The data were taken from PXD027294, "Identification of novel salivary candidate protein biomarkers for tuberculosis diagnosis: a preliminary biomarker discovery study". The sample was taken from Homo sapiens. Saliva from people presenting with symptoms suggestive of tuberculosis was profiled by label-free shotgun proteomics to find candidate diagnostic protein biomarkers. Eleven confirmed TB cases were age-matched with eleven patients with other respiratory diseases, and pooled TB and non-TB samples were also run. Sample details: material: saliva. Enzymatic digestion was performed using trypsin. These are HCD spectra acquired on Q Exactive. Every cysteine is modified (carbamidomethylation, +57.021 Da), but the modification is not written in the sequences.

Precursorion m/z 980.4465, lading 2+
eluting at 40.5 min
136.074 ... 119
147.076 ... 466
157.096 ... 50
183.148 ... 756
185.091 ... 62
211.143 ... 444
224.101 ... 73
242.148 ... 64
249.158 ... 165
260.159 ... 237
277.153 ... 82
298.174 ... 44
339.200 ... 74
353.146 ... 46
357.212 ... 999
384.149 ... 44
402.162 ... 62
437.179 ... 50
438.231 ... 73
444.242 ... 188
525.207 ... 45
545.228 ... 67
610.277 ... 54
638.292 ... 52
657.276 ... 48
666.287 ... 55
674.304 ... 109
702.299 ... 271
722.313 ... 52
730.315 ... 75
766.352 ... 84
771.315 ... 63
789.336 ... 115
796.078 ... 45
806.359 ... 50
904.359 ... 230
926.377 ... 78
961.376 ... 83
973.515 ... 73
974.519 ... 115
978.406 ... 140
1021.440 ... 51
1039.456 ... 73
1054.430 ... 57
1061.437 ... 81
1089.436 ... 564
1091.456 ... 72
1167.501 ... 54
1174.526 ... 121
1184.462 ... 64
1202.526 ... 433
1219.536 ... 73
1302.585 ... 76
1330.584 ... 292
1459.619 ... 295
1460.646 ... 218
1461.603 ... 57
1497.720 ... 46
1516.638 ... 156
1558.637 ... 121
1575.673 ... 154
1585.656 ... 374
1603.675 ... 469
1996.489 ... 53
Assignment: YLCGAHSDGQLQEGSPIQ, 99%
Modified residues: only the fixed ones
Monoisotopic mass: 1958.8792 Da
Intensity explained: 80%
Bond coverage: 14 of 17
From protein: Polymeric immunoglobulin receptor (PIGR, P01833)
Peptide ends: one end was not made by the enzyme
Annotated peaks: 136.07 is immonium Y, 147.08 is y1, 157.10 is int. SP-28, 183.15 is int. PI-28, 185.09 is int. SP, 211.14 is int. PI, 242.15 is y2-18, 249.16 is a2, 260.16 is y2, 277.15 is b2, 298.17 is int. SPI, 339.20 is y3-18, 357.21 is y3, 402.16 is int. QEGS, 437.18 is b3, 444.24 is y4, 545.23 is b10(2+), 657.28 is b12-17(2+), 674.30 is a6, 702.30 is b6, 730.32 is b13(2+), 771.32 is b7-18, 789.34 is b7, 904.36 is b8, 961.38 is b9, 1061.44 is a10, 1089.44 is b10, 1174.53 is a11, 1202.53 is b11, 1302.59 is a12, 1330.58 is b12, 1459.62 is b13, 1516.64 is b14, 1575.67 is a15, 1585.66 is b15-18, 1603.68 is b15